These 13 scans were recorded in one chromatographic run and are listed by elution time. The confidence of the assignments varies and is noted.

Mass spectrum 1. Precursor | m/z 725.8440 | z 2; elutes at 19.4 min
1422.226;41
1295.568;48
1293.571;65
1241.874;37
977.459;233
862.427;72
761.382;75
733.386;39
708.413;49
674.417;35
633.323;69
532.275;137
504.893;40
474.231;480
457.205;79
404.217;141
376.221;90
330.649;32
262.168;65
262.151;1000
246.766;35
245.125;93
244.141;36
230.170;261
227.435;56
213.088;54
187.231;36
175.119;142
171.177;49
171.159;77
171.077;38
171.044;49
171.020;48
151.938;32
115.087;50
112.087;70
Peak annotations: {"175.119": "y1 +R", "262.151": "y2 +S", "474.231": "y4 +PD", "404.217": "b1 +[+229.1629]-C[+71.0371]", "532.275": "b2 +Q", "633.323": "b3 +T", "761.382": "b4 +Q", "862.427": "b5 +T", "977.459": "b6 +D", "244.141": "y2-18", "245.125": "y2-17", "457.205": "y4-17", "376.221": "a1", "733.386": "a4", "213.088": "int DP", "112.087": "R-17 immonium", "230.170": "tag ion"}
Peptide candidates:
1. [+229.1629]-C[+71.0371]QTQTDPDSR - fairly high
Species: Homo sapiens

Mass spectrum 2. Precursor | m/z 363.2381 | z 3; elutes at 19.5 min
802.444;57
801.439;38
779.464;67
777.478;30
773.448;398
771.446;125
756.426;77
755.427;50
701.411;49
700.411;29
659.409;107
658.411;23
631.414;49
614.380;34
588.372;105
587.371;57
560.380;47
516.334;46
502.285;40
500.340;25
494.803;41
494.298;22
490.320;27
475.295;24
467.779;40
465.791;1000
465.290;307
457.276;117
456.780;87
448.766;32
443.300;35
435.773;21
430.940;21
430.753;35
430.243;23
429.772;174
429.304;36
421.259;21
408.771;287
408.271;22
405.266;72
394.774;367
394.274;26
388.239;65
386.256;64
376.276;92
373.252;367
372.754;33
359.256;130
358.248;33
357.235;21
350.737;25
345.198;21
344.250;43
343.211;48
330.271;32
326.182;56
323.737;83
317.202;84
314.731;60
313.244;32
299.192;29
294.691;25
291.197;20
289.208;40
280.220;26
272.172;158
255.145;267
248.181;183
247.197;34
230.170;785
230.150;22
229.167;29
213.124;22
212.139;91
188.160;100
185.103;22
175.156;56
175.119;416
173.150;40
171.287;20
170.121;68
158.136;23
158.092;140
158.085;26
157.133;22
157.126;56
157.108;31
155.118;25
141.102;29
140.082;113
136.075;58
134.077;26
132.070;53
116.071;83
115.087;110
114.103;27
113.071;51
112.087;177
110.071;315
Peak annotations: no ion series assigned
Peptide candidates: unidentified

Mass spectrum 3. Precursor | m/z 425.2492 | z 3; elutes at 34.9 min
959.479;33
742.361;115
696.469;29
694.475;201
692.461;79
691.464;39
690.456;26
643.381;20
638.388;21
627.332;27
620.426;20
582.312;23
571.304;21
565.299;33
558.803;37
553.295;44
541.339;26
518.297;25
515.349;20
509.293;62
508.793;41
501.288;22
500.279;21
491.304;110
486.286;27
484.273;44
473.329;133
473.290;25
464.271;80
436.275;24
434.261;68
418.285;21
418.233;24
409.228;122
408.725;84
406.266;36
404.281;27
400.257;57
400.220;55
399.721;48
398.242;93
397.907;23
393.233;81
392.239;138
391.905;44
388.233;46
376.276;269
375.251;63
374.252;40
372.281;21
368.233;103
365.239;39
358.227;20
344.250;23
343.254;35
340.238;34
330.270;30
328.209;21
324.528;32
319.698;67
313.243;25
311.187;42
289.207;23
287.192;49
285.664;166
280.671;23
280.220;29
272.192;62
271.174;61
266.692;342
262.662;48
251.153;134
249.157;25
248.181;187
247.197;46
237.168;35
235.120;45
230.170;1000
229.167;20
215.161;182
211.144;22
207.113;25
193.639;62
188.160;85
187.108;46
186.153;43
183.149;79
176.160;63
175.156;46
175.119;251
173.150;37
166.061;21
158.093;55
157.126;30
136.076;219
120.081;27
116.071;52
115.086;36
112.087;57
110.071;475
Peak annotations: no ion series assigned
Peptide candidates: unassigned

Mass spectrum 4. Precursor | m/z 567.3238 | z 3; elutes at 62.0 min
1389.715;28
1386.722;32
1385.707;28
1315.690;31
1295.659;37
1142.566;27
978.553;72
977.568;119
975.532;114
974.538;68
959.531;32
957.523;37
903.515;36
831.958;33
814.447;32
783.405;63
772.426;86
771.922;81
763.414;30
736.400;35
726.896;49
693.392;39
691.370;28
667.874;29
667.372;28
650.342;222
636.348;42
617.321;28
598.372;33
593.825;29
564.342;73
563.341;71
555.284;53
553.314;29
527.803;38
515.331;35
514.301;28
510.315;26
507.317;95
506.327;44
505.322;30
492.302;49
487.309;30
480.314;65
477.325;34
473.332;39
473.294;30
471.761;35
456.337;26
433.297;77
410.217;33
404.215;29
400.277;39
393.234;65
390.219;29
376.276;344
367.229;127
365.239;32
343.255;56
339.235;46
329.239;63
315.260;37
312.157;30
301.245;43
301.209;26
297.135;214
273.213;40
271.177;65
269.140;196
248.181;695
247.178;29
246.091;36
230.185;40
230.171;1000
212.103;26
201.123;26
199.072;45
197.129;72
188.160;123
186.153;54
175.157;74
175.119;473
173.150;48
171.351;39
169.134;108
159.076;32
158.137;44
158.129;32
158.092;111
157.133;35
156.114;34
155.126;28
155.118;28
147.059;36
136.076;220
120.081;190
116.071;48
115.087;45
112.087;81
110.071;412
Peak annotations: no ion series assigned
Peptide candidates: no peptide assigned

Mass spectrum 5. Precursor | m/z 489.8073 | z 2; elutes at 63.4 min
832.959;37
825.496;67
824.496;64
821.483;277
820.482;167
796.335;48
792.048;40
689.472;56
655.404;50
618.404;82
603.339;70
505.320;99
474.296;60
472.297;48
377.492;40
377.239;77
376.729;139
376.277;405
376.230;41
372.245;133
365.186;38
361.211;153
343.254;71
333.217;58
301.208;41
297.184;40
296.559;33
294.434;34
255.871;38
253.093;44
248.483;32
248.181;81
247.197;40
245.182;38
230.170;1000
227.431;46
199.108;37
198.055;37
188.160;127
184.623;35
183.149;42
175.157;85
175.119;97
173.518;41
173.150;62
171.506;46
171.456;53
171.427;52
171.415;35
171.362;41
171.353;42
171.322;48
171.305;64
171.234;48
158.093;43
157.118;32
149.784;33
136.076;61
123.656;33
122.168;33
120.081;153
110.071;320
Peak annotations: no ion series assigned
Peptide candidates: none found

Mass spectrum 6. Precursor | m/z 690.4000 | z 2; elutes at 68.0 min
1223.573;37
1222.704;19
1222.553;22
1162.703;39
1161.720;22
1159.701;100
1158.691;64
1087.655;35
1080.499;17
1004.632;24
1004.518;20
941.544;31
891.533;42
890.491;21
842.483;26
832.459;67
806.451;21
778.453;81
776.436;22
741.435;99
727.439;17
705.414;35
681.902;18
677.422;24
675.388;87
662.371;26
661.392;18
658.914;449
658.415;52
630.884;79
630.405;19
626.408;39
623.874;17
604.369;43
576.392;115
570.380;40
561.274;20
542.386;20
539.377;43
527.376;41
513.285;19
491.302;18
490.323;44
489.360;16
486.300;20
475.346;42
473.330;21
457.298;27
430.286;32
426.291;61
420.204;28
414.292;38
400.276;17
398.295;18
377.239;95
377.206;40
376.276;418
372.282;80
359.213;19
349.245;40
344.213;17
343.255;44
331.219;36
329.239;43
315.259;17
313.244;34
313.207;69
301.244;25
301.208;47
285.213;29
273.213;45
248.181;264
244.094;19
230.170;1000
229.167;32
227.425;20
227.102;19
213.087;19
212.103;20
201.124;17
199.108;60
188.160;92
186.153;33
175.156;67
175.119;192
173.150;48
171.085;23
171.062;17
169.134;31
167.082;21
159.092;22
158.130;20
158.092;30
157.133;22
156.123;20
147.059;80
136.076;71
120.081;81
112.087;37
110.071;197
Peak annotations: {"376.276": "y1 +K(+229.16)", "491.302": "y2 +D", "675.388": "y4 +PS", "776.436": "y5 +T", "377.239": "b1 +(+229.16)-F", "490.323": "b2 +L", "604.369": "b3 +N", "705.414": "b4 +T", "1004.518": "b7 +PSD", "349.245": "a1", "677.422": "a4", "120.081": "F immonium", "230.170": "tag ion"}
Peptide candidates:
1. (+229.16)-FLNTPSDK(+229.16) - medium

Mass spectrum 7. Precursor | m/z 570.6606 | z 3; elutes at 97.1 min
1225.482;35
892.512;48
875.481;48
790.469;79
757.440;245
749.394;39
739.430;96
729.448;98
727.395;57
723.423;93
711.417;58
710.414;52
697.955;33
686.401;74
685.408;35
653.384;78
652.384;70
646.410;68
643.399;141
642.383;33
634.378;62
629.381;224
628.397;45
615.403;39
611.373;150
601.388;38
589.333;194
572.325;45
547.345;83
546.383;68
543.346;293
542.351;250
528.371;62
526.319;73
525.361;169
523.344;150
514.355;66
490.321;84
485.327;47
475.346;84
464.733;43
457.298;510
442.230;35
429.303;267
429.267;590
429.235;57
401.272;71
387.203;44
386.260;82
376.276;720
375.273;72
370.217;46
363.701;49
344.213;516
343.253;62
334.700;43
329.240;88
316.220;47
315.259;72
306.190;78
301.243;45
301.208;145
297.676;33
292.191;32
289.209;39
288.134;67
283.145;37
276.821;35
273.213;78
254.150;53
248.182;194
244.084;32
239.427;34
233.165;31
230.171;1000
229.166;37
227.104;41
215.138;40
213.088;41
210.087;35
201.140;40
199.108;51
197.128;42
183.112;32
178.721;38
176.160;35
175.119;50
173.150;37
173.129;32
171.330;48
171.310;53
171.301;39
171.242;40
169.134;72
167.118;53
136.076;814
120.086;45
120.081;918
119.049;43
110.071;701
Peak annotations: no ion series assigned
Peptide candidates: unknown

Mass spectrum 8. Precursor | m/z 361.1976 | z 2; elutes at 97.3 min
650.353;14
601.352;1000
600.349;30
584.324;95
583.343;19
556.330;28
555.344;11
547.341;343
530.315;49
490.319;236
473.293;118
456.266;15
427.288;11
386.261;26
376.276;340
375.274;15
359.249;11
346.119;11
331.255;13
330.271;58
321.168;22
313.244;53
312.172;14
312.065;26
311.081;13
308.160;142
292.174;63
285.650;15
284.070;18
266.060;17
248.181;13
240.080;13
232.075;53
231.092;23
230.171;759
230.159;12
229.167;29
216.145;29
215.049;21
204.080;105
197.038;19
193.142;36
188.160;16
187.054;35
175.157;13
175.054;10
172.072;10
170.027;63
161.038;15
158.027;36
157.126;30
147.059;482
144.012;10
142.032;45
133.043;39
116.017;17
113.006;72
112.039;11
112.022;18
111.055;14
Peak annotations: no ion series assigned
Peptide candidates: unknown

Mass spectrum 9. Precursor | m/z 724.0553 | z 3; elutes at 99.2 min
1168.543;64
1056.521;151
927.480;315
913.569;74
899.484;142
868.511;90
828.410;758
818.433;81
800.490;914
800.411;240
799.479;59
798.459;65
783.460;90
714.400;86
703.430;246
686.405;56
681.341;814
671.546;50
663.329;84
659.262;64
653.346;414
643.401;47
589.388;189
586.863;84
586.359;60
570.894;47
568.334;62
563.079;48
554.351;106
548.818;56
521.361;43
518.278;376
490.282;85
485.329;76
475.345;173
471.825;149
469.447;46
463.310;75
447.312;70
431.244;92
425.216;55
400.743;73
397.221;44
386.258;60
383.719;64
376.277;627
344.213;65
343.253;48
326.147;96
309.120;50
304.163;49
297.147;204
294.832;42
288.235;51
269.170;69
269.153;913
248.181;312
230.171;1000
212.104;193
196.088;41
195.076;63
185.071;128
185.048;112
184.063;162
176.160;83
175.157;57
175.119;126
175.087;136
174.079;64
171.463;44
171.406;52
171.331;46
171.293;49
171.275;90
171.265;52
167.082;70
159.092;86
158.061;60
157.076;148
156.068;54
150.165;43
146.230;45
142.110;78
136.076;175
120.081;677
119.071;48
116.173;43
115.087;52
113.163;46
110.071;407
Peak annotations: no ion series assigned
Peptide candidates: unassigned

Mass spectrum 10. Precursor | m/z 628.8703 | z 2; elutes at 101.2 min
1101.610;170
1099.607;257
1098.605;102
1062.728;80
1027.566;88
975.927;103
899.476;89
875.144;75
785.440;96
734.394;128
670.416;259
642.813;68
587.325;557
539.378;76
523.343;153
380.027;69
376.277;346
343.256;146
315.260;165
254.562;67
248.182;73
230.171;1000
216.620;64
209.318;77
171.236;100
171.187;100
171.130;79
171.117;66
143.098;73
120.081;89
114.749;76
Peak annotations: no ion series assigned
Peptide candidates: no reliable match

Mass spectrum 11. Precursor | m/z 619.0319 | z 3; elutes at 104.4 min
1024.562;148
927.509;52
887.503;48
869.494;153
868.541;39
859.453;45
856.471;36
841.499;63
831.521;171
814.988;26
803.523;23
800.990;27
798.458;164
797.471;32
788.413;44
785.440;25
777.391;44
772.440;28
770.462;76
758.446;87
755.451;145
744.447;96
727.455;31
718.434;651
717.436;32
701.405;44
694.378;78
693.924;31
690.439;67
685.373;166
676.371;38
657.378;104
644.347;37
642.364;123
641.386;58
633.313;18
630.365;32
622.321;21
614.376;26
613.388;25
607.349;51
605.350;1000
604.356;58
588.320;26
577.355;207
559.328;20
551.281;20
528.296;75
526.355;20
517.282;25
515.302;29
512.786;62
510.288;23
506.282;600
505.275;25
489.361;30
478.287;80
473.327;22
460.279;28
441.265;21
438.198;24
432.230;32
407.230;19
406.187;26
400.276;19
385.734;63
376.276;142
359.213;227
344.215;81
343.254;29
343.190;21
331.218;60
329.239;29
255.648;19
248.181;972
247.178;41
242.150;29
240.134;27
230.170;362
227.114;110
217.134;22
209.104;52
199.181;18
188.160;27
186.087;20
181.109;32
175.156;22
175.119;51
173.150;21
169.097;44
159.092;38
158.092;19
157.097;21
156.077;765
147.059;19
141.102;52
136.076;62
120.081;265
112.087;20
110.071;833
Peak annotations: no ion series assigned
Peptide candidates: no peptide assigned

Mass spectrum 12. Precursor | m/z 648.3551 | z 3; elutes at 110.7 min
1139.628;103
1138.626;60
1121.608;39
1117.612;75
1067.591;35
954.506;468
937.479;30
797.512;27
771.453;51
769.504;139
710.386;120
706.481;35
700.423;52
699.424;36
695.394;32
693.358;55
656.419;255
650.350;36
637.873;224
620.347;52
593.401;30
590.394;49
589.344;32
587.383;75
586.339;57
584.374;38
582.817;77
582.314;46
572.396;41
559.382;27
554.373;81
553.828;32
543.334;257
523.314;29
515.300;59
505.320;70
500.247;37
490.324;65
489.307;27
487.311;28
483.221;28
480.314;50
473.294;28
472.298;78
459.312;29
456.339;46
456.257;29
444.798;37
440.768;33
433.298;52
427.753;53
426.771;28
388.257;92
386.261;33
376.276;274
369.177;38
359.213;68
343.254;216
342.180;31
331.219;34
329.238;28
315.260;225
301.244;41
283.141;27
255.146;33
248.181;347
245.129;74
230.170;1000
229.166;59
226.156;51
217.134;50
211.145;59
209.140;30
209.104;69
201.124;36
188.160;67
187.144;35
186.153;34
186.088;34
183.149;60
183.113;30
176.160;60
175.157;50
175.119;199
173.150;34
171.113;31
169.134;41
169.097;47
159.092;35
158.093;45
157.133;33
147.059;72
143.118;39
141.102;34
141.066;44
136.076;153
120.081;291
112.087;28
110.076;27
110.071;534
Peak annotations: no ion series assigned
Peptide candidates: no reliable match

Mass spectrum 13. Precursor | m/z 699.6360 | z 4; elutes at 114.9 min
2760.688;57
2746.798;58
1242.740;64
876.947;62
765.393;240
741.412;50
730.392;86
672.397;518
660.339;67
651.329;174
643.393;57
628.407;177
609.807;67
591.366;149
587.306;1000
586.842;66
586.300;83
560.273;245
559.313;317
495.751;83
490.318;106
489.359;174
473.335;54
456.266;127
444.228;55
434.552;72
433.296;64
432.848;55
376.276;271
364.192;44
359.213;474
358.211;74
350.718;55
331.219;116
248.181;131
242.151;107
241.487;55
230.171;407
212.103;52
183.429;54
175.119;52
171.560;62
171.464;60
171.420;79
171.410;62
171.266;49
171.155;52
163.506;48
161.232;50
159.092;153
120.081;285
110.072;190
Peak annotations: no ion series assigned
Peptide candidates: none found

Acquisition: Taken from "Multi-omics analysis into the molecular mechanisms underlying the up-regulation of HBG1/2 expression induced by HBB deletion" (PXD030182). The sample material stems from Homo sapiens. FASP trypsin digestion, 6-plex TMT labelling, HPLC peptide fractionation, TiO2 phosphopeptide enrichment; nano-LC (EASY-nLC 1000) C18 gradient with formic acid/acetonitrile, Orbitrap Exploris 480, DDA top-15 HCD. Recorded for this sample: strain: HUDEP2; material: cells; mixed conditions: wild type and HBB knockout. Protein digestion was performed with trypsin. Fragmentation type: HCD.